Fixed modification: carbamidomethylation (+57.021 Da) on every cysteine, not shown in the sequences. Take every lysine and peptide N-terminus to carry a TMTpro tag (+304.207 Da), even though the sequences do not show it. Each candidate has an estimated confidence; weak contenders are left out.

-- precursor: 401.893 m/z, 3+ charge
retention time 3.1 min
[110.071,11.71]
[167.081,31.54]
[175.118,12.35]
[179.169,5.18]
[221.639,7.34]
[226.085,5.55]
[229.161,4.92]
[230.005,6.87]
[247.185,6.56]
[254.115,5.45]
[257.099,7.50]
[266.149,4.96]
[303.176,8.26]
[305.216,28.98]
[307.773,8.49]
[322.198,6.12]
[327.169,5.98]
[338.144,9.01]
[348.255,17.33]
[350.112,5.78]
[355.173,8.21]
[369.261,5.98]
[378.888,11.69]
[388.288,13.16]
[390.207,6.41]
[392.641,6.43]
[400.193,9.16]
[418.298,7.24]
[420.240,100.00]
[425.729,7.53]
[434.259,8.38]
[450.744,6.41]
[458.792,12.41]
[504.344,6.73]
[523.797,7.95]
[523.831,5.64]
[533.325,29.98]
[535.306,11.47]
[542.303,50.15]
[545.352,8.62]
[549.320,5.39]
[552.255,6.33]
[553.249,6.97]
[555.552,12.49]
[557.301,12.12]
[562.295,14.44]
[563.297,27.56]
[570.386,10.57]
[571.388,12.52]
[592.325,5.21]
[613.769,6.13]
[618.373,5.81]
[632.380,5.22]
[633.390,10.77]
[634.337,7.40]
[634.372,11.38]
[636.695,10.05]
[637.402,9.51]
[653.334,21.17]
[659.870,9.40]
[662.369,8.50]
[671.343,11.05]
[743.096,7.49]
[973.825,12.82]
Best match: DLEGLS[-18.0106]QR
P(correct): 85%
Next best: none in contention
Modifications: dehydration on S6
Explained intensity: 38%
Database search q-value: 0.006
Species: Homo sapiens
Measured neutral mass: 1202.657 Da
Residues the ladder does not order: G4-S6
Annotated peaks: 420.240 = b1, 542.303 = y5, 533.325 = b2, 305.216 = tag ion, 653.334 = y6-H2O, 175.118 = y1, 634.372 = a3, 671.343 = y6, 662.369 = b3, 303.176 = y2, 355.173 = y3-NH3, 327.169 = y6-H2O++

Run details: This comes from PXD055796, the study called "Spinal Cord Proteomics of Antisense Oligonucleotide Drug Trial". The material is from Homo sapiens. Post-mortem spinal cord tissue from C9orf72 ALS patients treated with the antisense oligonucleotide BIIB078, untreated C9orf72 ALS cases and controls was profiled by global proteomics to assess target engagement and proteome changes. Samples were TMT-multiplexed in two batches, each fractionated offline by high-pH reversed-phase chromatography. Recorded for this sample: run type: fraction series; material: spinal cord tissue; extract: high-pH reversed-phase peptide fraction; fraction: 54. Digestion was done with trypsin. The spectra come from Orbitrap Astral, and fragmentation was by HCD.